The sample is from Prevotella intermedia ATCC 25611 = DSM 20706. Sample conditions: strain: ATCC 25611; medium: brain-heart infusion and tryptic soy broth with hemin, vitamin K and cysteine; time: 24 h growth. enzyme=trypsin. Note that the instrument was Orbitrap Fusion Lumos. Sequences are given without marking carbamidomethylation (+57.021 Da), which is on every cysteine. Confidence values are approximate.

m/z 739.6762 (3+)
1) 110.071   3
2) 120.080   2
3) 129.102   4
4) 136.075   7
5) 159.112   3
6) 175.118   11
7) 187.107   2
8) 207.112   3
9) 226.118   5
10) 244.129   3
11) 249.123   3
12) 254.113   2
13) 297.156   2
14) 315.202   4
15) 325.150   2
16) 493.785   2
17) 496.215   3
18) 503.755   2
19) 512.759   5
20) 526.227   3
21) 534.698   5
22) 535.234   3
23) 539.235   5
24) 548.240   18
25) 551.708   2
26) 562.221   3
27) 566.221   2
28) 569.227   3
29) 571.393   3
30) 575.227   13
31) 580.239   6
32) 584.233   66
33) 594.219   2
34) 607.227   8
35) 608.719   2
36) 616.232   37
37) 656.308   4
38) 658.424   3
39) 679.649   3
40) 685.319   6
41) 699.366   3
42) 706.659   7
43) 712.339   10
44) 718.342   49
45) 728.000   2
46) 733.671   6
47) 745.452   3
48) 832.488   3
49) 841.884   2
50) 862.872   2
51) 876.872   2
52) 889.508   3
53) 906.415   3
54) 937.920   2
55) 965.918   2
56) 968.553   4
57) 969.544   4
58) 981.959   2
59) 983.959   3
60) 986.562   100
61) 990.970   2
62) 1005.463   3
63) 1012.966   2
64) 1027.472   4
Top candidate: VSGVQM[+15.9949]TQSSGDPGSSSGILIR, carrying a calcium ion in place of two protons (+37.947 Da) at an undetermined site (toss-up)
Precursor neutral mass: 2216.007 Da
Annotated peaks: {"a2": 159.11, "y1": 175.12, "b2": 187.11, "b3-H2O": 226.12, "b3": 244.13, "y10(2+)": 493.79, "y5": 571.39, "y6": 658.42, "parent-CH4SO(3+)": 718.34, "parent-H2O(3+)": 733.67, "y7": 745.45, "y8": 832.49, "y9": 889.51, "y18(2+)": 937.92, "y10-H2O": 968.55, "y10": 986.56}